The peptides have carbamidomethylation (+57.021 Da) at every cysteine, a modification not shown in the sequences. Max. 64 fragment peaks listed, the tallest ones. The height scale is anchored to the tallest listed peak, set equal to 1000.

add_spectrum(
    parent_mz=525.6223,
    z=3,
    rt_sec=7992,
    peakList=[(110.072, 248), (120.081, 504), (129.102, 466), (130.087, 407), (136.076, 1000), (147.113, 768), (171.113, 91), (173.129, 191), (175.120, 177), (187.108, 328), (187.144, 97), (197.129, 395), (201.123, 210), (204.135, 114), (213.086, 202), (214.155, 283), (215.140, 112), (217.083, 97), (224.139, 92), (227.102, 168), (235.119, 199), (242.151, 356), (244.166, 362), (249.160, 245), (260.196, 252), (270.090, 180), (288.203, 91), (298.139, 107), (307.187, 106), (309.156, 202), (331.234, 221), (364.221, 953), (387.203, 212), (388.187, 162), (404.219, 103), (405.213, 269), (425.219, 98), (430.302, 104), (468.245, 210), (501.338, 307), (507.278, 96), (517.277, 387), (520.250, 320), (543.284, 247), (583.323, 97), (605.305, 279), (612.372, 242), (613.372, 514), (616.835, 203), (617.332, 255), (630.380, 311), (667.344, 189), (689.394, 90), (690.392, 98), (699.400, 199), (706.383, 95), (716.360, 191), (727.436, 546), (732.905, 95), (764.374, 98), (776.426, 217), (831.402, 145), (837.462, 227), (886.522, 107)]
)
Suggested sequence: QIYLTDNPEAVAIK
Est. probability: 99%
Chemical formula: C71H115N17O23; Monoisotopic mass: 1573.8352 Da; Mass error: +6.3 ppm; Source protein: DCC-interacting protein 13-beta (APPL2, Q8NEU8); Protein's organism: Homo sapiens; Neutral mass: 1573.845 Da; Order not shown by the fragments: Q1-I2, L4-N7
Peak assignments:
m/z 129.102: y1-H2O
m/z 130.087: y1-NH3
m/z 136.076: Y immonium
m/z 147.113: y1
m/z 171.113: internal AV
m/z 187.144: internal LT-CO
m/z 197.129: internal LT-H2O
m/z 214.155: a2
m/z 215.140: internal LT
m/z 217.083: internal TD
m/z 224.139: b2-H2O
m/z 227.102: internal PE
m/z 242.151: b2
m/z 260.196: y2
m/z 298.139: internal PEA
m/z 331.234: y3
m/z 364.221: y7^2+
m/z 387.203: b3-H2O
m/z 388.187: b3-NH3
m/z 405.213: b3
m/z 430.302: y4
m/z 468.245: internal PEAVA
m/z 501.338: y5
m/z 612.372: y6-H2O
m/z 630.380: y6
m/z 716.360: b6-H2O
m/z 727.436: y7

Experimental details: organism=Homo sapiens. The sample: material: colorectal tissue, microdissected cells (FFPE); clinical group: adenoma. Proteolytic enzyme: trypsin. The fragments were produced by HCD.